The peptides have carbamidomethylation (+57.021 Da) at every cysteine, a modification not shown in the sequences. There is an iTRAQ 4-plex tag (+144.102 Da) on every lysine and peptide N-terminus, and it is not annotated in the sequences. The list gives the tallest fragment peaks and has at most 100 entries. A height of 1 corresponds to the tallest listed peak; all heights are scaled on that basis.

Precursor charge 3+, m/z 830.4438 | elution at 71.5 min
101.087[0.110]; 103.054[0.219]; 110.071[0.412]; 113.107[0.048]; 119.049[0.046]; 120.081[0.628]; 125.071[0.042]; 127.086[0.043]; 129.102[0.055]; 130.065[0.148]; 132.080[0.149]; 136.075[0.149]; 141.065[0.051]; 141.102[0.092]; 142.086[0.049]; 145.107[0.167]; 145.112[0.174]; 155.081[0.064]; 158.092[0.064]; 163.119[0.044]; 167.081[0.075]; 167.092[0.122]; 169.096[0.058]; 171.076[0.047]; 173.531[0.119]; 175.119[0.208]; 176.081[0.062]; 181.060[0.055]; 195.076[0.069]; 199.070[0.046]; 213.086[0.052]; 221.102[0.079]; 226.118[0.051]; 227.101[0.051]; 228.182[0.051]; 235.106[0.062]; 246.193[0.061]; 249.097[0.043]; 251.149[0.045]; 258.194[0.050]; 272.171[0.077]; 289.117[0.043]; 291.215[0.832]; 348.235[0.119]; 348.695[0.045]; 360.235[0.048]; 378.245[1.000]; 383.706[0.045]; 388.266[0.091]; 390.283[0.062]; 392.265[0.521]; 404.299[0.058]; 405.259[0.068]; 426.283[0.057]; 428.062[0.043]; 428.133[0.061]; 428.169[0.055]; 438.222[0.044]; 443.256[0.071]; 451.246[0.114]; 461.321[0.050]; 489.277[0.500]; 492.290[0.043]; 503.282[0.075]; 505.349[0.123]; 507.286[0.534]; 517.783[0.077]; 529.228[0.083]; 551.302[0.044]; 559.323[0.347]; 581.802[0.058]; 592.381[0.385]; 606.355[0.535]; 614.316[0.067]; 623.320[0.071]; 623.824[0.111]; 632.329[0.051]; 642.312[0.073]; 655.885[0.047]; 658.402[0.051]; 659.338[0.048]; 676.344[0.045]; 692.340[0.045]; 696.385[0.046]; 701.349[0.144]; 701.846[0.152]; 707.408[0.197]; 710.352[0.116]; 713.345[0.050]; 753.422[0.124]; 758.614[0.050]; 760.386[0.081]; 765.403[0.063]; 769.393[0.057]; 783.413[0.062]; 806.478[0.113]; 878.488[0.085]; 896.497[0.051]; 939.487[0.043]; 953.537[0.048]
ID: LVSN[Deamidated]HSLHETSSVFVDSLTK
Match confidence: very high, 98%
Mods: deamidation on N4
Molecular formula: C104[13C]6H177N27[15N]2O36
Precursor mass error: +1.7 ppm
Matched intensity: 35%
Backbone bonds with an ion: 13 of 19
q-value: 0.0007
Protein: Filamin-A (FLNA, P21333)
Position in protein: 2521-2540
Neutral mass: 2488.310 Da
Interpreted peaks: y1 at 291.215 | Imm-F at 120.081 | y2 at 392.265 | Imm-H at 110.071 | y4 at 592.381 | b4 at 559.323 | y5 at 707.408 | y3 at 505.349 | b12-H2O++ at 710.352 | y6 at 806.478 | b7-H2O at 878.488 | b13-NH3++ at 760.386 | b10-H2O++ at 623.320 | b6-H2O at 765.403 | b6 at 783.413 | b9++ at 581.802 | b3-H2O at 426.283 | b7 at 896.497 | b10++ at 632.329 | b1 at 258.194 | b5 at 696.385 | b5++ at 348.695

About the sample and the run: In terms of species, the sample is from Homo sapiens. The sample: material: brain vessel tissue; groups in itraq mix: control and three intracranial aneurysm subgroups (pooled). The proteins had been digested by trypsin. Mass spectrometer LTQ Orbitrap, fragmentation HCD.